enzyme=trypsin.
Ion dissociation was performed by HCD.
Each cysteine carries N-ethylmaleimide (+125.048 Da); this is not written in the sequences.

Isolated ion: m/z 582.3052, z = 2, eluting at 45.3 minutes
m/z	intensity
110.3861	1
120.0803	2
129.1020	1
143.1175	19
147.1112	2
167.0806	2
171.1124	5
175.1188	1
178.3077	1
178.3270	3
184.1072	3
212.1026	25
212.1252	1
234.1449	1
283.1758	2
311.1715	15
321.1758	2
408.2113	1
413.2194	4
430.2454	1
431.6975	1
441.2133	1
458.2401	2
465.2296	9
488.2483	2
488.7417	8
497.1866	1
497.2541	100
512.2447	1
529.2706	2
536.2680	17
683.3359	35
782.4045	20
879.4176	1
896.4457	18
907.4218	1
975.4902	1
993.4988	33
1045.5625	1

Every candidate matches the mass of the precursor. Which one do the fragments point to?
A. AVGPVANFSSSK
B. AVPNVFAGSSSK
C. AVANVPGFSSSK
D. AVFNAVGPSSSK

AVPNVFAGSSSK, choice B. How many b and y ions does each candidate match? 7 for A, 12 for B, 7 for C and 7 for D.

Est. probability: 99%
Ions assigned: {"147.1112": "y1 +K", "234.1449": "y2 +S", "321.1758": "y3 +S", "408.2113": "y4 +S", "465.2296": "y5 +G", "536.2680": "y6 +A", "683.3359": "y7 +F", "782.4045": "y8 +V", "896.4457": "y9 +N", "993.4988": "y10 +P", "497.2541": "y10++", "171.1124": "b2 +AV", "129.1020": "y1-H2O", "879.4176": "y9-NH3", "975.4902": "y10-H2O", "488.2483": "y10-H2O++", "488.7417": "y10-NH3++", "143.1175": "a2", "184.1072": "PN-CO internal", "212.1026": "PN internal", "311.1715": "VPN internal", "458.2401": "PNVF internal", "120.0803": "Imm-F"}